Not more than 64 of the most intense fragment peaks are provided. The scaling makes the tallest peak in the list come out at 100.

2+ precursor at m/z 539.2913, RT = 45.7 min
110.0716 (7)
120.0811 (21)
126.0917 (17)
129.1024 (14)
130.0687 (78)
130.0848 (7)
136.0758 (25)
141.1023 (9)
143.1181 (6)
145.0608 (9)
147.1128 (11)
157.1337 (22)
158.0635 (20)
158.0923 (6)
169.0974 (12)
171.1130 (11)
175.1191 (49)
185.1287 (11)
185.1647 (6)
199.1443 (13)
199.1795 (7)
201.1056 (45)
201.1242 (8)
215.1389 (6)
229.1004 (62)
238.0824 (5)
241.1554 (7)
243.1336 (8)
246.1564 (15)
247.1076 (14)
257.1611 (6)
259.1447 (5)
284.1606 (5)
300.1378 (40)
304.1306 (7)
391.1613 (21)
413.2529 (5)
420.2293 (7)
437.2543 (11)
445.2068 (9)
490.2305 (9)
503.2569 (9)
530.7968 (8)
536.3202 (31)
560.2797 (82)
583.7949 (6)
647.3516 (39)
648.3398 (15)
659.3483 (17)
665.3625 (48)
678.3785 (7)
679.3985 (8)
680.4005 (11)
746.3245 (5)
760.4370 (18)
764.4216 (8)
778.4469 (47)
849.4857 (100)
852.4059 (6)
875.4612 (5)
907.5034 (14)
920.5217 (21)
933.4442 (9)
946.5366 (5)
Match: [Delta:H(2)C(2)]-MAALEVYVR 90%
Modified residues: an acetaldehyde adduct on the N-terminus
Theoretical neutral mass: 1076.5689 Da
Backbone bonds with an ion: 7 of 8
Protein match: Acetyl-CoA carboxylase 1 (ACACA, Q13085)
Taxon: Homo sapiens
What each peak is: 849.4857 [y7+], 130.0687 [a1+], 229.1004 [b2+], 175.1191 [y1+], 665.3625 [y5+], 778.4469 [y6+], 201.1056 [a2+], 300.1378 [b3+], 647.3516 [y5-H2O+], 536.3202 [y4+], 136.0758 [immonium Y], 157.1337 [int AL-CO], 920.5217 [y8+], 158.0635 [b1+], 760.4370 [y6-H2O+], 648.3398 [y5-NH3+], 185.1287 [int AL], 437.2543 [y3+], 243.1336 [int LE], 420.2293 [y3-NH3+], 158.0923 [y1-NH3+], 215.1389 [int LE-CO], 257.1611 [y2-NH3+]

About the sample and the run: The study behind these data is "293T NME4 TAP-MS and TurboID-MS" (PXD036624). Material from Homo sapiens was analysed. Sample conditions: strain: HEK293T; material: cells; treatment: bait: NME4. Proteolytic enzyme: trypsin. How were the spectra acquired? On Q Exactive HF, using HCD.